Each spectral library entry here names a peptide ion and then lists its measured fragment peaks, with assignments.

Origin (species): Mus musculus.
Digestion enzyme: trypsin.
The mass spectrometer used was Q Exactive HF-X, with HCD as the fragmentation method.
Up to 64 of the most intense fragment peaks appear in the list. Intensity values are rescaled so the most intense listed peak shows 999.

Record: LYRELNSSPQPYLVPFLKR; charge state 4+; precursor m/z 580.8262
175.119; 185 y1
185.129; 57
185.165; 88 internal LV-28
198.123; 115 internal PQ-28
199.180; 209
213.159; 62 internal LV
217.135; 70 b3(2+)
226.119; 413 internal PQ
233.129; 191 internal PY-28
245.130; 64 internal PF
249.159; 86 a2
251.150; 61
261.123; 221 internal PY
277.155; 114 b2
302.796; 59
302.838; 101
330.713; 275 y5(2+)
374.207; 241 internal PYL
416.225; 58 b3-17
429.728; 61 b7-18(2+)
435.235; 73
445.281; 57
459.244; 64
473.273; 65 internal PYLV
486.237; 80 internal PQPY
516.294; 146
528.244; 64
561.262; 171
563.370; 60 y4
566.849; 346 y9(2+)
599.320; 89 internal PQPYL
622.367; 86 y10-17(2+)
660.420; 999 y5
672.360; 73
675.369; 70 b5
676.346; 69
679.398; 58 y11(2+)
747.373; 62
748.386; 59
749.359; 71
757.381; 126
757.864; 329
759.498; 197 y6
760.492; 76
763.381; 65
785.447; 83
789.425; 167 b6
802.375; 60
812.418; 69
814.407; 165
826.390; 64
834.406; 71
858.434; 74 b7-18
872.577; 175 y7
873.562; 99
876.441; 152 b7
919.474; 58
935.482; 160
945.468; 120 b8-18
947.477; 127
963.486; 374 b8
1035.626; 91 y8
1132.692; 547 y9
1188.581; 107 b10
Match confidence: confident, 99%

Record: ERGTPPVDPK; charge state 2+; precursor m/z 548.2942
84.045; 32 immonium E-18
84.081; 203 immonium K-17
86.097; 116
110.071; 51
112.087; 30 immonium R-17
129.102; 406 y1-18
130.086; 87 y1-17
147.112; 317 y1
159.112; 35
169.133; 30
175.119; 84
180.101; 133
187.144; 164
197.128; 60
209.092; 36
215.139; 161
216.835; 111
226.118; 36
226.155; 165 y2-18
244.165; 999 y2
246.181; 167
269.124; 52 b2-17
275.206; 31
284.160; 197
286.150; 58 b2
302.170; 186
333.213; 320
383.228; 88
384.232; 98
389.183; 33
409.206; 68 internal PPVD
423.212; 30
444.217; 31 b4
455.223; 27
462.728; 169
463.230; 212
491.988; 60
492.240; 53
511.235; 29
515.490; 35
515.737; 31
519.745; 78
519.995; 150
524.252; 678
524.501; 397
526.273; 35
530.334; 74
536.265; 63
543.278; 28
557.930; 44
570.277; 42
582.267; 49
603.617; 43
626.315; 36
626.818; 61
631.286; 31
682.334; 51
690.337; 29
690.845; 100
709.392; 34 a7
732.360; 38
737.389; 35 b7
822.467; 28
852.419; 415 b8
Match confidence: confident, 99%

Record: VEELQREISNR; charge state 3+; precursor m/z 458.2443
101.071; 43 immonium Q
102.055; 93 immonium E
110.071; 127
120.081; 219
129.102; 575
130.086; 132
136.076; 197
141.102; 50
143.118; 69
147.113; 212
155.081; 53
173.128; 65
175.118; 159 y1
187.143; 42
197.164; 43
201.123; 418 a2
215.139; 64
217.521; 195
229.119; 146 b2
232.984; 99
233.982; 289
236.990; 69
238.985; 94
267.112; 45
279.160; 39
288.204; 46
302.797; 39
326.217; 47
359.162; 42 y3-17
376.194; 70 y3
377.206; 45
385.223; 46
405.902; 79
406.569; 42
407.759; 57
426.208; 96
430.240; 84
450.242; 53
451.743; 61 y7(2+)
481.272; 38
489.281; 54 y4
504.249; 43
508.286; 190 y8(2+)
524.778; 83
529.983; 64
544.300; 45
545.002; 39
559.822; 79
562.330; 130
563.799; 83 y9-18(2+)
564.293; 125 y9-17(2+)
572.806; 999 y9(2+)
587.804; 50
599.334; 82
613.800; 42
618.319; 50 y5
622.797; 108
628.320; 205 y10-18(2+)
631.326; 128
637.327; 980 y10(2+)
638.321; 179
656.329; 51
686.355; 61
757.379; 39
Match confidence: confident, 99%

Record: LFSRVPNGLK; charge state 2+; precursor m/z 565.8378
84.045; 114
84.081; 265 immonium K-17
86.097; 999 immonium L/I
101.071; 144
102.055; 54
110.072; 200
120.081; 223 immonium F
129.102; 461 y1-18
130.087; 199 y1-17
136.076; 87
147.113; 408 y1
157.134; 49
173.092; 43
175.119; 54
185.129; 55
185.166; 66
201.087; 87
201.122; 115
207.113; 52
217.891; 86
229.119; 95
233.165; 169 a2
256.167; 46
260.198; 43 y2
261.160; 49 b2
293.114; 51
297.652; 48
303.174; 35
305.184; 59
317.220; 47 y3
324.131; 91
342.203; 34 b6-17(2+)
358.196; 51
358.688; 146
406.227; 49
409.258; 45
436.240; 65 b8(2+)
438.174; 63
477.242; 44
504.289; 69 b4
509.212; 201
509.298; 65 y9(2+)
518.308; 118
528.313; 88 y5
556.834; 62 p-18(2+)
557.325; 90 p-17(2+)
575.366; 41 a5
588.301; 36
603.361; 59 b5
605.338; 447
622.293; 256
664.343; 81
715.387; 43
716.372; 140
733.392; 227
735.380; 77
814.460; 35 b7
843.487; 39 a8
850.410; 218
870.517; 61 y8
871.483; 169 b8
956.572; 98 a9
984.558; 79 b9
1017.572; 48 y9
Match confidence: confident, 99%